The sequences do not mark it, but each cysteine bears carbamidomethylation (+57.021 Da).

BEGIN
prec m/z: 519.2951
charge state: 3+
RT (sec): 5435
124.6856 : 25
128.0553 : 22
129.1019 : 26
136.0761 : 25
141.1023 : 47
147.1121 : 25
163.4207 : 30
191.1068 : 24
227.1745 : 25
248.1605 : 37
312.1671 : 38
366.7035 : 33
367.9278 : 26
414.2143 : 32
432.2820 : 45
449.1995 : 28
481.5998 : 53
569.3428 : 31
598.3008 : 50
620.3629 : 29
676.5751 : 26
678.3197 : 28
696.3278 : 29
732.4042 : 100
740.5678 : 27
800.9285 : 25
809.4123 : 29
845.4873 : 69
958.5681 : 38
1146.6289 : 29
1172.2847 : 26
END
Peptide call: LPAGAGMLIYHLATK
Posterior probability: 0.99
Modifications: none | Formula: C72H118N18O18S | Error: +2.7 ppm | Share of listed intensity explained: 57% | Bond coverage: 9 of 14 | Protein match: Probable glutamine--tRNA ligase (LOC113508384, A0A7E5X451) | Position in protein: 45-59
Interpreted peaks: 129.1019 (y1-18), 136.0761 (Y immonium), 147.1121 (y1), 227.1745 (internal LI), 248.1605 (y2), 366.7035 (y6^2), 414.2143 (internal IYH), 432.2820 (y4), 481.5998 (y14^3), 569.3428 (y5), 598.3008 (b7), 732.4042 (y6), 845.4873 (y7), 958.5681 (y8), 1146.6289 (y10)

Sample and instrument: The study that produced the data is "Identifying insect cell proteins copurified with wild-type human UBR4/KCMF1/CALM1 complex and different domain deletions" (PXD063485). The biological source of the sample is Trichoplusia ni. Conditions of this sample: strain: High Five cells; material: purified recombinant human UBR4/KCMF1/CALM1 complex with copurified insect proteins; extract: HisTrap affinity and size-exclusion purification. The proteins had been digested by trypsin. Instrument: Orbitrap Exploris 480 (fragmentation by HCD).